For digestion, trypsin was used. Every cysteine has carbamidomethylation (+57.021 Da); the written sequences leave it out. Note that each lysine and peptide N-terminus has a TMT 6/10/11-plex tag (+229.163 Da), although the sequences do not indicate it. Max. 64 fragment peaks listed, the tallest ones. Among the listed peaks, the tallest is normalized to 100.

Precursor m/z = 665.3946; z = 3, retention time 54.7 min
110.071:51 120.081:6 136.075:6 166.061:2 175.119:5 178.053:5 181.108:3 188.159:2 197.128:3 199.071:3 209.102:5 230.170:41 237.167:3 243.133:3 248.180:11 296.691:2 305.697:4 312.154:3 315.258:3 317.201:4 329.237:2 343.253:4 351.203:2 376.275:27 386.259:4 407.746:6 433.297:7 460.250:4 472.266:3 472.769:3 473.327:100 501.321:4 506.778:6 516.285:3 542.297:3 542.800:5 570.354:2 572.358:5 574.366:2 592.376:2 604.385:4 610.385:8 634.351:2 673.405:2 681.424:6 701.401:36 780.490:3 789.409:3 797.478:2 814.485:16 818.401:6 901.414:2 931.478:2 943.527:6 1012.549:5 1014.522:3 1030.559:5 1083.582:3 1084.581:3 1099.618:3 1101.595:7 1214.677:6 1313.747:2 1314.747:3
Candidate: LGTAEIESALVAHPK
Posterior probability: 0.99
PTMs: only the fixed ones | Calculated monoisotopic mass: 1993.1614 Da | Precursor error: +0.3 ppm | Bonds covered: 13 of 14 | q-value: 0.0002 | Neutral mass: 1993.162 Da | Order taken from the database: G2-T3
Ion assignments: Imm-H = 110.071; int(AH-CO) = 181.108; int(AH) = 209.102; cleaved tag = 230.170; y2^2 = 237.167; int(EI) = 243.133; y3^2 = 305.697; a1 = 315.258; b1 = 343.253; y1 = 376.275; y2 = 473.327; b3 = 501.321; b4 = 572.358; y3-H2O = 592.376; y3 = 610.385; a5 = 673.405; y4 = 681.424; b5 = 701.401; y5 = 780.490; b6 = 814.485; b7 = 943.527; b8-H2O = 1012.549; b8 = 1030.559; b9-H2O = 1083.582; b9-H2O M+1 = 1084.581; b9 = 1101.595; b10 = 1214.677; b11 = 1313.747; b11 M+1 = 1314.747